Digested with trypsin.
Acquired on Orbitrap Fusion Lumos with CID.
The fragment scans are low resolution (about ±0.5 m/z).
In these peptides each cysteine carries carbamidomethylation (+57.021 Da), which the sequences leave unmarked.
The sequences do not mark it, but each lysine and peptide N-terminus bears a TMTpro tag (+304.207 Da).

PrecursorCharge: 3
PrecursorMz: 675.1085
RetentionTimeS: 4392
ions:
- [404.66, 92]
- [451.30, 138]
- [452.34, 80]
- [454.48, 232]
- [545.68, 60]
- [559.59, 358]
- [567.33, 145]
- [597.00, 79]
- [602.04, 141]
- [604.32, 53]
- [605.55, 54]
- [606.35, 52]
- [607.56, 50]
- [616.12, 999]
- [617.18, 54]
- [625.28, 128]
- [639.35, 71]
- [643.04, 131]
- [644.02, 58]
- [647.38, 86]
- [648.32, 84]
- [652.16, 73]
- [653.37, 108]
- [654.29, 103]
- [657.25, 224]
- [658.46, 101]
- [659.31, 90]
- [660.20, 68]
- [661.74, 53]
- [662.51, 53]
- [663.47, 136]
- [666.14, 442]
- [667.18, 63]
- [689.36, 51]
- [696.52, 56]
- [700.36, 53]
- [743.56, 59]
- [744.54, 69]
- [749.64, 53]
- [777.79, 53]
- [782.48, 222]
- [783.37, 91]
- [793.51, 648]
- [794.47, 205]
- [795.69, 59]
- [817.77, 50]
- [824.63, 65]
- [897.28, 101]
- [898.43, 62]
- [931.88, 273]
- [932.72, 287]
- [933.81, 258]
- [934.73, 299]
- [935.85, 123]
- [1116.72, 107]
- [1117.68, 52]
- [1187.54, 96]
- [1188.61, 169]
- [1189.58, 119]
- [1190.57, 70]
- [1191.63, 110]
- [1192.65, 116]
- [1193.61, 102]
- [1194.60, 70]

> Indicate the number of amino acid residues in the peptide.
A total of 11 residues.

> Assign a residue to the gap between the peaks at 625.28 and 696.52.
Delta = 71.24; match: alanine (A) (residue mass 71.04).

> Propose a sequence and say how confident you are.
AKVPLIPASSK [0.99]

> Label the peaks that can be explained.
[(616.12, "b6++"), (793.51, "y5"), (559.59, "b5++"), (794.47, "y5 isotope"), (451.30, "y1"), (625.28, "y3"), (1116.72, "y8"), (824.63, "y10++"), (743.56, "b9++"), (696.52, "y4")]

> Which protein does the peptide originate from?
Coiled-coil and C2 domain-containing protein 1A (Cc2d1a, Q66HA5), residues 815 to 825.

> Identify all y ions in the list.
y1, y3, y4, y5, y8 and y10.

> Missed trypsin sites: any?
1 skipped, after K2.

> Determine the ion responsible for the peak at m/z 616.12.
That's b6++ at m/z 616.12, in other words the first 6 residues (AKVPLI), charge 2+.